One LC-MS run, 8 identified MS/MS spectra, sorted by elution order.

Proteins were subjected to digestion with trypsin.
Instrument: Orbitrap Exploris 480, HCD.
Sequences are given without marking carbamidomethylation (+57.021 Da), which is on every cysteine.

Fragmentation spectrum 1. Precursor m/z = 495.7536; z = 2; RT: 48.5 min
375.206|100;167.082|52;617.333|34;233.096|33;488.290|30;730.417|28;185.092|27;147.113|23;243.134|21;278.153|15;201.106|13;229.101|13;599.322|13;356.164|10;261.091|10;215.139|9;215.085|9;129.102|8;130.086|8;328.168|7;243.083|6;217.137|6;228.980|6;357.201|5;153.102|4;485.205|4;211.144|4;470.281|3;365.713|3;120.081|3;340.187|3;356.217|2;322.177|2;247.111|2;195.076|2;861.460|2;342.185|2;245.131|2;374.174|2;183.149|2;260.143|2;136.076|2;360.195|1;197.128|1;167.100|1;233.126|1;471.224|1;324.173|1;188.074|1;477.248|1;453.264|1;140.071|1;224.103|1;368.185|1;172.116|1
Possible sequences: {"EMIELPMK": 0.99}
Monoisotopic mass: 989.4926 Da | Precursor mass error: +0.1 ppm
Peak identities: [(375.206, "y3"), (617.333, "y5"), (233.096, "a2"), (488.290, "y4"), (730.417, "y6"), (147.113, "y1"), (243.134, "int. IE"), (278.153, "y2"), (201.106, "int. PM-CO"), (229.101, "int. PM"), (599.322, "y5-H2O"), (356.164, "b3-H2O"), (261.091, "b2"), (215.139, "int. IE-CO"), (129.102, "y1-H2O"), (130.086, "y1-NH3"), (243.083, "b2-H2O"), (217.137, "int. MI-CO"), (357.201, "y6-NH3²⁺"), (485.205, "b4-H2O"), (211.144, "int. LP"), (470.281, "y4-H2O"), (365.713, "y6²⁺"), (340.187, "int. ELP"), (356.217, "int. IEL"), (322.177, "int. ELP-H2O"), (861.460, "y7"), (342.185, "int. LPM"), (245.131, "int. MI"), (374.174, "b3"), (183.149, "int. LP-CO"), (260.143, "y2-H2O"), (471.224, "int. ELPM")]

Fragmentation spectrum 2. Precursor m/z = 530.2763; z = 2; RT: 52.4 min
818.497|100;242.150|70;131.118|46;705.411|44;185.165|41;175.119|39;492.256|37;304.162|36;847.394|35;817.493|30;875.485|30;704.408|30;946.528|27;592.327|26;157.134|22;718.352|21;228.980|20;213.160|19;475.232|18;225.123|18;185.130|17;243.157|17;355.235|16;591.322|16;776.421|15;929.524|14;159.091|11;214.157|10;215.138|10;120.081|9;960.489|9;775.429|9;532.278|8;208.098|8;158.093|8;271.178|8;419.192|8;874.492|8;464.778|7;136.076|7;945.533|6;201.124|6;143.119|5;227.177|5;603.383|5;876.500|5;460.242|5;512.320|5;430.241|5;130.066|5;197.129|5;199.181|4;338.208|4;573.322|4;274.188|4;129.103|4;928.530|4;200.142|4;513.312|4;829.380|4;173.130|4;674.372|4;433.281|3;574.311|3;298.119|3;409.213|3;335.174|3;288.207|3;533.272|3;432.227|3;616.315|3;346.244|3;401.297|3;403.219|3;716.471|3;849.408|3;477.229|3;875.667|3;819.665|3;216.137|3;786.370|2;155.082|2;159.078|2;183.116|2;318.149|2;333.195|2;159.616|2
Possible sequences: {"VLEWLDER": 0.99}
Monoisotopic mass: 1058.5397 Da | Precursor mass error: -1.5 ppm
Peak identities: [(185.165, "a2"), (175.119, "y1"), (304.162, "y2"), (847.394, "y6"), (718.352, "y5"), (213.160, "b2"), (159.091, "W immonium"), (960.489, "y7"), (532.278, "y4"), (158.093, "y1-NH3"), (419.192, "y3"), (829.380, "y6-H2O")]

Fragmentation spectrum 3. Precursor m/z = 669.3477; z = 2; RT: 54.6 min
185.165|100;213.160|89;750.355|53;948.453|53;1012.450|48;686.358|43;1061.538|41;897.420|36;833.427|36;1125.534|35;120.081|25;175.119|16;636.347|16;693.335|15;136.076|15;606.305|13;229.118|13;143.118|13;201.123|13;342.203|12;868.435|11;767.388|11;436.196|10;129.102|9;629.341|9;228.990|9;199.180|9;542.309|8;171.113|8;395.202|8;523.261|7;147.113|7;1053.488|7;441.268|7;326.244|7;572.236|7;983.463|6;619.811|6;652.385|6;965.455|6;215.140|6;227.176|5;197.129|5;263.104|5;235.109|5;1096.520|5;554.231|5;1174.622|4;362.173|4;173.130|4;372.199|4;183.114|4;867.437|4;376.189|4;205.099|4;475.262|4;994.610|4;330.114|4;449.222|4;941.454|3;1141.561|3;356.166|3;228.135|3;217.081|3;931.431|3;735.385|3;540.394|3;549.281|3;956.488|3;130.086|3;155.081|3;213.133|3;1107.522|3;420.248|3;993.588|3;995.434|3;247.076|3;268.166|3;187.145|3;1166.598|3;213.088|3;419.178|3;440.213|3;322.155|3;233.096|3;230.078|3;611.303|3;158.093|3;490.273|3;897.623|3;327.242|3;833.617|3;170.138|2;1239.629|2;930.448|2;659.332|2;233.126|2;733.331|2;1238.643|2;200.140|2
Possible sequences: {"IVLDFGSGINM(ox)R": 0.99}
Monoisotopic mass: 1336.6809 Da | Precursor mass error: -0.1 ppm
Peak identities: [(185.165, "a2"), (213.160, "b2"), (750.355, "y7"), (948.453, "y9-CH4SO"), (1012.450, "y9"), (686.358, "y7-CH4SO"), (1061.538, "y10-CH4SO"), (897.420, "y8"), (833.427, "y8-CH4SO"), (1125.534, "y10"), (120.081, "F immonium"), (175.119, "y1"), (693.335, "y6"), (606.305, "y5"), (229.118, "int. LD"), (143.118, "int. GI-CO"), (201.123, "int. LD-CO"), (436.196, "y3"), (171.113, "int. GI"), (441.268, "b4"), (326.244, "b3"), (263.104, "int. DF"), (235.109, "int. DF-CO"), (372.199, "y3-CH4SO"), (376.189, "int. LDF"), (205.099, "int. FG"), (228.135, "int. IN"), (549.281, "y4"), (1107.522, "y10-H2O"), (995.434, "y9-NH3"), (440.213, "y8-H2O²⁺"), (322.155, "y2"), (158.093, "y1-NH3"), (733.331, "y7-NH3"), (200.140, "int. IN-CO")]

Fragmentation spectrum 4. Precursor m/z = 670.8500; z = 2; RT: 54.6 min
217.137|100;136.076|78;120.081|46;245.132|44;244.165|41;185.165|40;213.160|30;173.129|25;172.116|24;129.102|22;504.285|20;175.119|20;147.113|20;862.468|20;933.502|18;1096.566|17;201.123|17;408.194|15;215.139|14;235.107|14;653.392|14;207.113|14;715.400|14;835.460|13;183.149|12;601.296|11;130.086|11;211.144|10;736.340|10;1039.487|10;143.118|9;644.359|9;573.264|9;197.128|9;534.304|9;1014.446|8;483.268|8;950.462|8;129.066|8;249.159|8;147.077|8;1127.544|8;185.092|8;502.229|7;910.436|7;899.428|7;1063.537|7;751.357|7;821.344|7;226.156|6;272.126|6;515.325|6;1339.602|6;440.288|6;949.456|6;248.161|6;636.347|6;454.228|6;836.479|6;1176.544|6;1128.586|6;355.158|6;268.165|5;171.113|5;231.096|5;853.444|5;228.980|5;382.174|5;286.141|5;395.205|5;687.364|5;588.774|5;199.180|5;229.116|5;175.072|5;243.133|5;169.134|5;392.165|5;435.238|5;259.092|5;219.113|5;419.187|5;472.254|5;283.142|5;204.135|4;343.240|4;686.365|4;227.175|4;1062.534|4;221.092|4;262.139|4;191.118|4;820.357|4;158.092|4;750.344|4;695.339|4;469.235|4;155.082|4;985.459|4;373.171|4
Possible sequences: {"MLYAFAEATVPK": 0.99}
Monoisotopic mass: 1339.6846 Da | Precursor mass error: +0.6 ppm
Peak identities: [(217.137, "a2"), (136.076, "Y immonium"), (120.081, "F immonium"), (245.132, "b2"), (244.165, "y2"), (129.102, "y1-H2O"), (147.113, "y1"), (862.468, "y8"), (933.502, "y9"), (1096.566, "y10"), (408.194, "b3"), (715.400, "y7"), (130.086, "y1-NH3"), (644.359, "y6"), (226.156, "y2-H2O"), (272.126, "int. AEA"), (382.174, "int. YAF"), (373.171, "int. AEAT")]

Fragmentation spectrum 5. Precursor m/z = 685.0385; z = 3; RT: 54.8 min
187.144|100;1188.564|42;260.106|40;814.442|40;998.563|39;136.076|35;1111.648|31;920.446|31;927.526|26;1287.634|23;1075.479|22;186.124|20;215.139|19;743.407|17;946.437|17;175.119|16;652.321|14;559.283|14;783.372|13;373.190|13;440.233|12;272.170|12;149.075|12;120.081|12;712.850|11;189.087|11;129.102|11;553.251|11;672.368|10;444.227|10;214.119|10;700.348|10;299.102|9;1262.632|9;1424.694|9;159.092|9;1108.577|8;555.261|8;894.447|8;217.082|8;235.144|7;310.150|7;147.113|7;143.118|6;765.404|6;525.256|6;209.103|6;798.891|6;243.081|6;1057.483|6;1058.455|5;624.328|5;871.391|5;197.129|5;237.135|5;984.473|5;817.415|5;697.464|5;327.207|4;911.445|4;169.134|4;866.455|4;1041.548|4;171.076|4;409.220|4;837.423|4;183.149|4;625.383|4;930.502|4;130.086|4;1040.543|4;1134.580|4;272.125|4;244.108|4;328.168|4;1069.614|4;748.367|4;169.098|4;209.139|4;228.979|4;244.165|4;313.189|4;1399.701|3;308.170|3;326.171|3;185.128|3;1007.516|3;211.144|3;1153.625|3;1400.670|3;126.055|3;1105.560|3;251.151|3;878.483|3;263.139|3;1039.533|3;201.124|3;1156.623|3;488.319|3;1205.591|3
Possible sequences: {"NVITLLHGAGGTYMHSLIR": 0.99}
Monoisotopic mass: 2052.0939 Da | Precursor mass error: -0.1 ppm
Peak identities: [(1188.564, "y11-NH3"), (136.076, "Y immonium"), (186.124, "a2"), (175.119, "y1"), (559.283, "y10-NH3²⁺"), (214.119, "b2"), (700.348, "y13²⁺"), (1262.632, "y12"), (327.207, "b3"), (625.383, "y5"), (1134.580, "y10"), (748.367, "y14-NH3²⁺"), (313.189, "y5²⁺"), (1399.701, "y13"), (488.319, "y4"), (1205.591, "y11")]
Probable second peptide in the scan: TLGWTAHVIEYVEDQHR, 3+, precursor 685.34. Ions: b2 215.139, y3 440.233, y4 555.261, y6 783.372, b8 866.455, y7 946.437, y8 1075.479, b10 1108.577, y10 1287.634, y11 1424.694

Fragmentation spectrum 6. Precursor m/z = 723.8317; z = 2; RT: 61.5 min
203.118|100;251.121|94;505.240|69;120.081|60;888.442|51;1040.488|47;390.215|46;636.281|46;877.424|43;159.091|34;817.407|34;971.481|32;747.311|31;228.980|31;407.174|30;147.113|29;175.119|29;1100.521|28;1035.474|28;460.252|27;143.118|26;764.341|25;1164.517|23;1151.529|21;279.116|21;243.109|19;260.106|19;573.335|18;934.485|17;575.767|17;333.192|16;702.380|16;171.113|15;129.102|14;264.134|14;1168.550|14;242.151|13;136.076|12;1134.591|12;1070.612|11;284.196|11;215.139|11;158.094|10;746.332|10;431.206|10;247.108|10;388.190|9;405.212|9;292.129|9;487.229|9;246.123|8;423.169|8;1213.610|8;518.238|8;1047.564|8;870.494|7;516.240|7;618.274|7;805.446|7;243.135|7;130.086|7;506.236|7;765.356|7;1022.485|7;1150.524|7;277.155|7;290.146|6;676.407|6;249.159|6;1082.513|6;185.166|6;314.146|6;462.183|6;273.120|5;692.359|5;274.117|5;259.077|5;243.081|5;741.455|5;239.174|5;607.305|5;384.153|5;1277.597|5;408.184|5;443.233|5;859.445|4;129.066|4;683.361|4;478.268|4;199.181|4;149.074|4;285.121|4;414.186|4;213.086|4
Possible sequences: {"FMQYLQMDGWK": 0.99}
Monoisotopic mass: 1445.6472 Da | Precursor mass error: +1.2 ppm
Peak identities: [(251.121, "a2"), (505.240, "y4"), (120.081, "F immonium"), (1040.488, "y8"), (390.215, "y3"), (636.281, "y5"), (877.424, "y7"), (159.091, "W immonium"), (747.311, "y6-NH3"), (407.174, "b3"), (147.113, "y1"), (764.341, "y6"), (1151.529, "y9-NH3"), (279.116, "b2"), (260.106, "int. MQ"), (575.767, "y9-H2O²⁺"), (333.192, "y2"), (129.102, "y1-H2O"), (264.134, "int. QY-CO"), (1168.550, "y9"), (242.151, "int. LQ"), (136.076, "Y immonium"), (746.332, "y6-H2O"), (405.212, "int. QYL"), (292.129, "int. QY"), (487.229, "y4-H2O"), (423.169, "int. MQY"), (618.274, "y5-H2O"), (130.086, "y1-NH3"), (1022.485, "y8-H2O"), (277.155, "int. YL"), (249.159, "int. YL-CO")]

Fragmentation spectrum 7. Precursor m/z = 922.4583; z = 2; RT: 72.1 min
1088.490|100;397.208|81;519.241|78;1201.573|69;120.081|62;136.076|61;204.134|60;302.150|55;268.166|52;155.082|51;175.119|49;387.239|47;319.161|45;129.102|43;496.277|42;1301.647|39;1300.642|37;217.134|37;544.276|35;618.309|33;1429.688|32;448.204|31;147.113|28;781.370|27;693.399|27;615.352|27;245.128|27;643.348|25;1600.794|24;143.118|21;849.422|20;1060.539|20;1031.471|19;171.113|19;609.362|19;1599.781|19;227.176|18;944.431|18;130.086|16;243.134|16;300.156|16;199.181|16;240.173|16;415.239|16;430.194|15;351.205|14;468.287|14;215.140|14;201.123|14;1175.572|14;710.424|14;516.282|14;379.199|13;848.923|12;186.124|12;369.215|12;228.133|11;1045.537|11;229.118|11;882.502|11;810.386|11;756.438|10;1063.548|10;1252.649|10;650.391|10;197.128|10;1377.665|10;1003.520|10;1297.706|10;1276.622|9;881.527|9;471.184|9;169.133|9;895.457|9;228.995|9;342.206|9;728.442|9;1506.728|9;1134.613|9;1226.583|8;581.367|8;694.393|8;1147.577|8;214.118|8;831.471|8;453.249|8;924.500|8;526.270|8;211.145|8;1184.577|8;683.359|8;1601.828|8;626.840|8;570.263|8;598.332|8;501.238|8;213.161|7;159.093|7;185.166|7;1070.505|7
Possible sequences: {"FPGLEVLGSYYVAEDGK": 0.99}
Monoisotopic mass: 1842.9040 Da | Precursor mass error: -1.0 ppm
Peak identities: [(1088.490, "y10"), (397.208, "int. PGLE"), (519.241, "y5"), (1201.573, "y11"), (120.081, "F immonium"), (136.076, "Y immonium"), (204.134, "y2"), (302.150, "b3"), (268.166, "int. PGL"), (155.082, "int. PG"), (387.239, "a4"), (319.161, "y3"), (129.102, "y1-H2O"), (496.277, "int. PGLEV"), (1301.647, "y12 iso1"), (1300.642, "y12"), (217.134, "a2"), (544.276, "b5"), (618.309, "y6"), (1429.688, "y13"), (448.204, "y4"), (147.113, "y1"), (781.370, "y7"), (615.352, "a6"), (245.128, "b2"), (643.348, "b6"), (1600.794, "y15 iso1"), (143.118, "int. GL-CO"), (849.422, "y16²⁺ iso1"), (1031.471, "y9"), (171.113, "int. GL"), (609.362, "int. PGLEVL"), (1599.781, "y15"), (944.431, "y8"), (130.086, "y1-NH3"), (243.134, "int. LE"), (300.156, "int. GLE"), (415.239, "b4"), (430.194, "y4-H2O"), (215.140, "int. LE-CO"), (201.123, "int. EV-CO"), (516.282, "a5"), (848.923, "y16²⁺"), (186.124, "y2-H2O"), (1045.537, "b10-H2O"), (229.118, "int. EV"), (1063.548, "b10"), (471.184, "int. GSYY"), (526.270, "b5-H2O"), (213.161, "int. VL"), (185.166, "int. VL-CO")]

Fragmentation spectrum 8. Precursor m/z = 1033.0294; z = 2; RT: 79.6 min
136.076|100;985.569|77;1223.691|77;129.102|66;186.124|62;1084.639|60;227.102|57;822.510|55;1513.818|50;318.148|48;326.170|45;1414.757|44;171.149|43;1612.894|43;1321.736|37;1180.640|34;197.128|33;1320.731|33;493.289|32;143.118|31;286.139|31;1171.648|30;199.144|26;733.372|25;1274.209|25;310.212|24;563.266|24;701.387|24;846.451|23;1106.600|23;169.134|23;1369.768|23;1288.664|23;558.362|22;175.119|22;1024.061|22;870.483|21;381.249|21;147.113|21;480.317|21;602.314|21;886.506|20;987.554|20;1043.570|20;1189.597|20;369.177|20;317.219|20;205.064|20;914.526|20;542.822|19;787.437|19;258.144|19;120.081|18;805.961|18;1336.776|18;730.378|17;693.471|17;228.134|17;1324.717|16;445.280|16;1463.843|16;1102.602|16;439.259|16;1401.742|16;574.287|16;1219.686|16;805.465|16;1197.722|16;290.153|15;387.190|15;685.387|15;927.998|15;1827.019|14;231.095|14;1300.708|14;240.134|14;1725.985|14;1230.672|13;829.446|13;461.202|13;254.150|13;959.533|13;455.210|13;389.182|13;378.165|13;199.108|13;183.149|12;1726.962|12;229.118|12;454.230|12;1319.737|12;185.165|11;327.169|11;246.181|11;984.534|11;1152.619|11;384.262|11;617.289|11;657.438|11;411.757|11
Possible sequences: {"M(ox)GIAFQIVDDILGITADEK": 0.90}
Monoisotopic mass: 2064.0449 Da | Precursor mass error: -0.3 ppm
Peak identities: [(129.102, "y1-H2O"), (318.148, "b3"), (733.372, "y7"), (563.266, "y5"), (701.387, "y13²⁺"), (846.451, "y8"), (1288.664, "y12"), (147.113, "y1"), (1189.597, "y11"), (205.064, "b2"), (258.144, "y2-H2O"), (120.081, "F immonium"), (1401.742, "y13"), (290.153, "a3"), (254.150, "b3-CH4SO"), (959.533, "y9"), (389.182, "b4")]